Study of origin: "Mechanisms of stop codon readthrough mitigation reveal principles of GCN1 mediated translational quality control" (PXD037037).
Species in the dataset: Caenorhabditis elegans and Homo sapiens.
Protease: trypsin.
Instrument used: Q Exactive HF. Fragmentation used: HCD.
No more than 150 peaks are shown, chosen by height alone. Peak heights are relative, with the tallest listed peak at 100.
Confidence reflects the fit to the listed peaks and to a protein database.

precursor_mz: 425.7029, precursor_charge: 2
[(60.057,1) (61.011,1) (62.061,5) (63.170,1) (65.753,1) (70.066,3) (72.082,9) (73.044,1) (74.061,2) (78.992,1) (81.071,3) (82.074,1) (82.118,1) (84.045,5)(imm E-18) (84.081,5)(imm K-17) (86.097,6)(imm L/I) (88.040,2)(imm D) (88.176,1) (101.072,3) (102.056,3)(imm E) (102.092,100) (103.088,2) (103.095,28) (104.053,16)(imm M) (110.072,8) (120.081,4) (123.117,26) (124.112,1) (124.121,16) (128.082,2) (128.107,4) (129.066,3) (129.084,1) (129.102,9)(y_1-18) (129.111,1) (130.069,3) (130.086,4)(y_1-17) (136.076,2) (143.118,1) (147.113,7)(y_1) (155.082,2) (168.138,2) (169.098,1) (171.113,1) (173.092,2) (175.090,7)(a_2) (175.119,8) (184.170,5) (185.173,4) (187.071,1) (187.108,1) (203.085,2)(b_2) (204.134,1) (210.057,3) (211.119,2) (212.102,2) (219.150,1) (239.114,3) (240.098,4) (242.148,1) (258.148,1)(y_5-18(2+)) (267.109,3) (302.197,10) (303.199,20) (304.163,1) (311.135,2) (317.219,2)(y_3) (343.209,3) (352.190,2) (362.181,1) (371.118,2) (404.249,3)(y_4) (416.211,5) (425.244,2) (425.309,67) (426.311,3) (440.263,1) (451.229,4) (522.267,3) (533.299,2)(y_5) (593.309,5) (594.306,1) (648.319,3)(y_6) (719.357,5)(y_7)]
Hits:
1. MADESGIK: confident, 99%
Precursor mass error: +1.2 ppm | Backbone bonds with an ion: 6 of 7 | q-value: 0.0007 | Species: Caenorhabditis elegans | Order not fixed by the main ion series: G6-I7